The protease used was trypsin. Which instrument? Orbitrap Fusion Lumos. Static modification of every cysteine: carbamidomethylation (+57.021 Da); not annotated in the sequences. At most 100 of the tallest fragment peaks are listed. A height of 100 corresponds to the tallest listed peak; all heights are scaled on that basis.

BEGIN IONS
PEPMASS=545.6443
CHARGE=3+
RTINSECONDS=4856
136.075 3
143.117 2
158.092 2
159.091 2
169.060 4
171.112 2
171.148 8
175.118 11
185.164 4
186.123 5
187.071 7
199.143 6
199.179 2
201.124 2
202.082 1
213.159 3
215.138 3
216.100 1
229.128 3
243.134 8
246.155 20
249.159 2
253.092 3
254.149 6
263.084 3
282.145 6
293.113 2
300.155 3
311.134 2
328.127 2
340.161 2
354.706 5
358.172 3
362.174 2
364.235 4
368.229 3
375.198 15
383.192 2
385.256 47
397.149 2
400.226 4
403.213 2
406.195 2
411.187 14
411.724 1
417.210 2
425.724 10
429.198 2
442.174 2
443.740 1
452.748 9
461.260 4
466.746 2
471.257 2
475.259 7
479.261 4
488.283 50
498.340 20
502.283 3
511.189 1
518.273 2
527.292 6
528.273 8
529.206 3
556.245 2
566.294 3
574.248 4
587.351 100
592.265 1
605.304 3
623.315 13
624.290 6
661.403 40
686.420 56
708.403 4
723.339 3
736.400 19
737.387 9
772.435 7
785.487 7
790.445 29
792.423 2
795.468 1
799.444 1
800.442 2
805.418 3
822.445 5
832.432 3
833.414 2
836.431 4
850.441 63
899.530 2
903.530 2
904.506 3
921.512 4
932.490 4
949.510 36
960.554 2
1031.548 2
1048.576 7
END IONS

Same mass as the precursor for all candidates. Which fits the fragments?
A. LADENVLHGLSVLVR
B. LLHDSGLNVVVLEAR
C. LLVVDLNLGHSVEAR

B, that is, LLHDSGLNVVVLEAR.

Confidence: 0.99
Ions assigned:
143.117  int GL-CO
158.092  y1-NH3
171.112  int GL
171.148  int VV-CO
175.118  y1
185.164  int VL-CO
199.143  int VV
199.179  a2
213.159  int VL
215.138  int LE-CO
229.128  y2-NH3
243.134  int LE
246.155  y2
253.092  int HD
358.172  y3-NH3
364.235  b3
375.198  y3
397.149  int HDSG
417.210  b8-NH3++
425.724  b8++
466.746  b9-NH3++
471.257  y4-NH3
475.259  b9++
479.261  b4
488.283  y4
566.294  b5
587.351  y5
605.304  b6-H2O
623.315  b6
686.420  y6
708.403  a7
736.400  b7
785.487  y7
822.445  a8
832.432  b8-H2O
833.414  b8-NH3
850.441  b8
899.530  y8
921.512  a9
932.490  b9-NH3
949.510  b9
1031.548  b10-NH3
1048.576  b10